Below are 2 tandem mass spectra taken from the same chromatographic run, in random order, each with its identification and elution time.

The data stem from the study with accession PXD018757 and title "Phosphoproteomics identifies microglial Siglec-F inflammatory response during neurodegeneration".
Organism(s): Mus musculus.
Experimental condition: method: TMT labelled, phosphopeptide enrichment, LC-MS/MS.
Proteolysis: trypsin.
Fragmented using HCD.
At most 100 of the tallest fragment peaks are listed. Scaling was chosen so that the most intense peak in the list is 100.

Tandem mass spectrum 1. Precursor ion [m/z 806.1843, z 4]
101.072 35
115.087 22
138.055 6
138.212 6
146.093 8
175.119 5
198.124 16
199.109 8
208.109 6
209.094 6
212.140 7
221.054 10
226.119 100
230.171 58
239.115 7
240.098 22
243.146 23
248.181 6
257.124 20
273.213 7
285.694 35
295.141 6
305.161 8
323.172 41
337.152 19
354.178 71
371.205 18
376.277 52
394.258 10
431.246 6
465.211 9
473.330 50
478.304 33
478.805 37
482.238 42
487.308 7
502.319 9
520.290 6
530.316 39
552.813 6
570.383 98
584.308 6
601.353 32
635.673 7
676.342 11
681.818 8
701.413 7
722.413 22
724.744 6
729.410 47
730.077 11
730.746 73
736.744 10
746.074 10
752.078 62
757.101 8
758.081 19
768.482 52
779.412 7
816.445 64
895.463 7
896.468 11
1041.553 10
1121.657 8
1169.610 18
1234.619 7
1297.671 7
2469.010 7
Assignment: [+229.1629]-GSGVAQSPQQQPQQQPPQPQQPTPPK[+229.1629] - 0.99
Peak identities: 570.383 [y3] | 354.178 [internal-PQQ] | 816.445 [b7] | 230.171 [tag ion] | 376.277 [y1] | 768.482 [y5] | 473.330 [y2] | 729.410 [b6] | 482.238 [internal-PQQQ] | 323.172 [internal-QPP] | 530.316 [b4] | 285.694 [y3^2] | 101.072 [imm. Q] | 601.353 [b5] | 722.413 [y11^2] | 1169.610 [b10] | 676.342 [internal-PQQQPP] | 896.468 [b8-NH3] | 1041.553 [b9] | 502.319 [a4] | 1121.657 [y8] | 1297.671 [b11] | 701.413 [a6] | 552.813 [y8-NH3^2] | 431.246 [b3]
Retention time: 65.0 min

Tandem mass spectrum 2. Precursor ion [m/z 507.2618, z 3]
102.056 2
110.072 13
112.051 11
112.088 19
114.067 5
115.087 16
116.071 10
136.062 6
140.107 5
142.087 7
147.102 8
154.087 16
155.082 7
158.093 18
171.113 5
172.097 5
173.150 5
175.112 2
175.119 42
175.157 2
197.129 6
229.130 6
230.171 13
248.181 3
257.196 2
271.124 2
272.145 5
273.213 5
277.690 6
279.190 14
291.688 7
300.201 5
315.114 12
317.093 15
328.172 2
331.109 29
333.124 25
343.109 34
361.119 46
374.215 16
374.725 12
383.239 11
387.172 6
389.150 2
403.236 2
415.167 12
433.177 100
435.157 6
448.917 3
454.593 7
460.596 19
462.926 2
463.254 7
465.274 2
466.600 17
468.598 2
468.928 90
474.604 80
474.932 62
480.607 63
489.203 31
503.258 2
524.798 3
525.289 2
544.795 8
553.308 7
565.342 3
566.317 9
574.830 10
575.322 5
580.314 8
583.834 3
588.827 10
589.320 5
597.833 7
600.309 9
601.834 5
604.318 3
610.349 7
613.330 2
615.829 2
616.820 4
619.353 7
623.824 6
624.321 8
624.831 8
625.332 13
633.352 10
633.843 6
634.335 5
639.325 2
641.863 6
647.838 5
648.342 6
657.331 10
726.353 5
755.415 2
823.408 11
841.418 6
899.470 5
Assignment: [+229.1629]-GRRPS[+79.9663]GPEGAAR - 0.99
Peak identities: 474.604 [prec-H3PO4^3] | 175.119 [y1] | 112.088 [imm. R-NH3] | 158.093 [y1-NH3] | 374.215 [y4] | 230.171 [tag ion] | 823.408 [y9-H3PO4] | 383.239 [b5-H3PO4^2] | 657.331 [y7] | 588.827 [b10-H3PO4^2] | 600.309 [y6] | 553.308 [b9-H3PO4^2] | 291.688 [b3-NH3^2] | 229.130 [y2-NH3] | 726.353 [y8-H3PO4] | 300.201 [b3^2] | 524.798 [b8-H3PO4^2] | 639.325 [y7-H2O] | 503.258 [y5] | 102.056 [imm. E]
Retention time: 37.1 min